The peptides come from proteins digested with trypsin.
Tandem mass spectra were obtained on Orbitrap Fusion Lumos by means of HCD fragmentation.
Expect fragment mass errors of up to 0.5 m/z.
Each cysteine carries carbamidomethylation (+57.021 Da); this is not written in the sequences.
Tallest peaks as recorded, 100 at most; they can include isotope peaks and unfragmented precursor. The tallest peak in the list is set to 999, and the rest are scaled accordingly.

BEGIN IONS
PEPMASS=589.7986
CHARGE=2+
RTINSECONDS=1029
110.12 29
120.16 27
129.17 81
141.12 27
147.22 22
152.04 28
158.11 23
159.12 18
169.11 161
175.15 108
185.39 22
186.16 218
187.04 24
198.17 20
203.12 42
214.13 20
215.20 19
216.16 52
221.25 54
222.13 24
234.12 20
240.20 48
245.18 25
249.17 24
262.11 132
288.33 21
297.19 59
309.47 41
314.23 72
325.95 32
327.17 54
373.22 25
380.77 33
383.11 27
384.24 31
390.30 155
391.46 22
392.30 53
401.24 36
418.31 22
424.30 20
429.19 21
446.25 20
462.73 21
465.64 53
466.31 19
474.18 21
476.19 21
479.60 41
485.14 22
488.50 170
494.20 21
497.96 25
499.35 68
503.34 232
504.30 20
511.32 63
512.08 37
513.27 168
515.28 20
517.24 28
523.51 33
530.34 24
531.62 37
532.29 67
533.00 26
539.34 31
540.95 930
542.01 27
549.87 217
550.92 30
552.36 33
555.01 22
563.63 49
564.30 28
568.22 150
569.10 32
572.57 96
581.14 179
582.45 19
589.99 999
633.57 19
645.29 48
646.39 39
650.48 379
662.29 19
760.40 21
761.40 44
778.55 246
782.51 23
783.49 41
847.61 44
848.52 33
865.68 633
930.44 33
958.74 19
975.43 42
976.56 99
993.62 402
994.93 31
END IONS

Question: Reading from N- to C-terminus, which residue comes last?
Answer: Arginine (R)

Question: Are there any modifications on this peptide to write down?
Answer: No.

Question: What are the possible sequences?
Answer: {"GQQSQFLQSR": "almost certain, 99%"}

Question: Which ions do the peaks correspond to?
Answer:
- 175.15: y1
- 262.11: y2
- 390.30: y3
- 503.34: y4
- 650.48: y5
- 778.55: y6
- 865.68: y7
- 993.62: y8
- 186.16: b2
- 314.23: b3
- 401.24: b4
- 245.18: y2-NH3
- 847.61: y7-H2O
- 488.50: y8-H2O++
- 169.11: b2-NH3
- 297.19: b3-NH3
- 384.24: b4-NH3
- 511.32: b5-H2O
- 976.56: y8-NH3 or a9
- 581.14: parent-H2O++
- 120.16: imm F
- 391.46: y3 iso1
- 504.30: y4 iso1

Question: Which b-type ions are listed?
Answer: b2, b3 and b4.

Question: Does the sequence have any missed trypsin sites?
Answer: It has none.

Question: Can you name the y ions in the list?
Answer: y1, y2, y3, y4, y5, y6, y7 and y8.

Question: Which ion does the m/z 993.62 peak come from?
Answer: You are looking at y8 at m/z 993.62, which corresponds to the last 8 residues (QSQFLQSR), charge 1+.